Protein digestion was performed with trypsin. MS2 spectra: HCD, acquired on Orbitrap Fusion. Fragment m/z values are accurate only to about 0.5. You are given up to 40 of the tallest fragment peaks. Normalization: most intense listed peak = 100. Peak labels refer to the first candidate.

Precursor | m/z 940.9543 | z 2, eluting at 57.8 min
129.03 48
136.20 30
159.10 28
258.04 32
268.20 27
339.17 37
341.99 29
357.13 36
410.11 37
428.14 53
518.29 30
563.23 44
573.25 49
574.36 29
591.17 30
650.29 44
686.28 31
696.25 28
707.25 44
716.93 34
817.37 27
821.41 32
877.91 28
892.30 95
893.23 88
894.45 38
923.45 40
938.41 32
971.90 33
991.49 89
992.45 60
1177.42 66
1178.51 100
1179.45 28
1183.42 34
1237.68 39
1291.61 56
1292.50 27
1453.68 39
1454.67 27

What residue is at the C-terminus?
K, lysine.

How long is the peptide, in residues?
It contains 18 residues.

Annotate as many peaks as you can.
y5+ 563.23
y6+ 650.29
y7+ 707.25
y9+ 892.30
y10+ 991.49
y11+ 1177.42
y13+ 1453.68
b4+ 357.13
b5+ 428.14
b6+ 591.17
y1-H2O+ 129.03
y8-H2O+ 817.37
b3-H2O+ 268.20
b4-H2O+ 339.17
b5-H2O+ 410.11
b6-H2O+ 573.25
b7-H2O+ 686.28
a3+ 258.04
immonium Y 136.20
immonium W 159.10
y10+ 13C 992.45
y13+ 13C 1454.67

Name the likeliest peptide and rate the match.
TPSAAYLWVGQGSTDAEK [0.99]

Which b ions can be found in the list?
b4, b5 and b6.

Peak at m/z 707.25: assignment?
That peak, m/z 707.25, is y7+: the last 7 residues (GSTDAEK), charge 1+.

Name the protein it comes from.
Gelsolin (gsn.L, A0A8J1LI29), residues 586 to 603 (not unique: other genes encoding it, 1).

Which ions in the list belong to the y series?
y5, y6, y7, y9, y10, y11 and y13.